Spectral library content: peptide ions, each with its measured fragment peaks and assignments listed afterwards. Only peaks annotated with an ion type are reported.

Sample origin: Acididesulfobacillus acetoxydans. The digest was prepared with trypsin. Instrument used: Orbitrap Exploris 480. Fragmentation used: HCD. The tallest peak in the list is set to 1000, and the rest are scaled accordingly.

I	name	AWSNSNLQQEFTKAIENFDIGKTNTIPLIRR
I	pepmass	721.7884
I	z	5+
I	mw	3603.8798
1. 120.0816   255 imm. F
2. 159.0931   203 imm. W
3. 230.1300   769 a2
4. 258.1254   1000 b2
5. 327.7257   169 y5²⁺
6. 634.9011   340 y11²⁺
7. 654.4467   181 y5
8. 667.3744   238 y17³⁺
9. 691.4445   333 y12²⁺
10. 748.9570   195 y13²⁺
11. 749.4532   213 y13²⁺+i
12. 816.4514   225 y21³⁺
13. 822.4796   200 y14²⁺
14. 859.4843   241 y22³⁺
15. 879.5064   270 y15²⁺
16. 902.1685   394 y23³⁺
17. 944.0228   283 y16²⁺
18. 982.5601   320 y25³⁺
19. 1020.5657   173 y26³⁺
20. 1036.0972   228 y18²⁺
21. 1049.5717   219 y27³⁺
Certainty: 99%

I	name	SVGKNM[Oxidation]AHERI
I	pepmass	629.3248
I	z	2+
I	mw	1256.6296
1. 159.1136   344 a2
2. 186.1246   312 int GK
3. 187.1087   98 b2
4. 244.1308   17 b3
5. 288.2040   74 y2
6. 372.2268   27 b4
7. 417.2477   88 y3
8. 443.7152   31 y7²⁺
9. 468.2630   19 b5-H2O
10. 469.2471   23 b5-NH3
11. 475.7640   45 y8-CH4SO²⁺
12. 486.2711   52 b5
13. 504.2755   297 y9-CH4SO²⁺
14. 507.7620   99 y8²⁺
15. 527.2705   25 y9-H2O²⁺
16. 527.7635   43 y9-NH3²⁺
17. 536.2746   575 y9²⁺
18. 553.8109   38 y10-CH4SO²⁺
19. 554.3068   154 y4
20. 563.7752   77 b10²⁺
21. 569.3087   22 b6-CH4SO
22. 585.8087   71 y10²⁺
23. 597.3259   1000 prec-CH4SO²⁺
24. 620.3224   94 prec-H2O²⁺
25. 620.8159   168 prec-NH3²⁺
26. 625.3427   151 y5
27. 633.3050   21 b6
28. 704.3418   16 b7
29. 708.3820   94 y6-CH4SO
30. 772.3849   85 y6
31. 822.4253   235 y7-CH4SO
32. 841.4074   28 b8
33. 869.4041   25 y7-NH3
34. 886.4242   281 y7
35. 970.4475   28 b9
36. 1007.5421   162 y9-CH4SO
37. 1014.5256   18 y8
38. 1054.5201   22 y9-NH3
39. 1071.5419   195 y9
Certainty: 99%

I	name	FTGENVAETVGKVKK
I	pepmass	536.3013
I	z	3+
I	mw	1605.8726
1. 102.0558   57 imm. E
2. 120.0815   1000 imm. F
3. 129.1032   343 y1-H2O
4. 130.0872   105 y1-NH3
5. 143.1191   45 int VA-CO
6. 147.1138   124 y1
7. 159.0778   48 int TG
8. 171.1131   50 int VA
9. 186.1252   82 int GK
10. 187.0732   90 int GE
11. 214.1200   62 int NV
12. 221.1298   497 a2
13. 249.1249   228 b2
14. 275.2104   57 y2
15. 301.1163   152 int GEN
16. 480.3001   55 y9²⁺
17. 559.3921   162 y5
18. 586.8589   150 y11²⁺
19. 651.3732   67 y12²⁺
20. 658.4671   50 y6
21. 670.8833   53 y13-H2O²⁺
22. 679.8897   661 y13²⁺
23. 721.4038   66 y14-H2O²⁺
24. 721.9103   97 y14-NH3²⁺
25. 730.4128   366 y14²⁺
26. 759.5136   179 y7
27. 888.5679   180 y8
28. 941.5876   47 y9-H2O
29. 959.5977   476 y9
30. 1058.6720   64 y10
Certainty: 99%

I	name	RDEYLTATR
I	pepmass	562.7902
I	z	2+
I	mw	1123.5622
1. 112.0876   102 imm. R-NH3
2. 157.1099   79 y1-H2O
3. 158.0938   112 y1-NH3
4. 175.1197   417 y1
5. 259.1412   47 y2-NH3
6. 272.1367   93 b2
7. 330.1780   44 y3-NH3
8. 381.1777   91 b6-NH3²⁺
9. 401.1790   96 b3
10. 430.2423   131 y4-H2O
11. 448.2563   539 y4
12. 554.2786   1000 prec-NH3²⁺
13. 677.3243   108 b5
14. 724.4014   185 y6
15. 760.3612   68 b6-H2O
16. 778.3795   140 b6
17. 821.4164   96 a7
18. 849.4122   146 b7
19. 853.4566   180 y7
20. 933.4445   58 b8-NH3
21. 950.4522   107 b8
22. 968.4764   185 y8
Certainty: 99%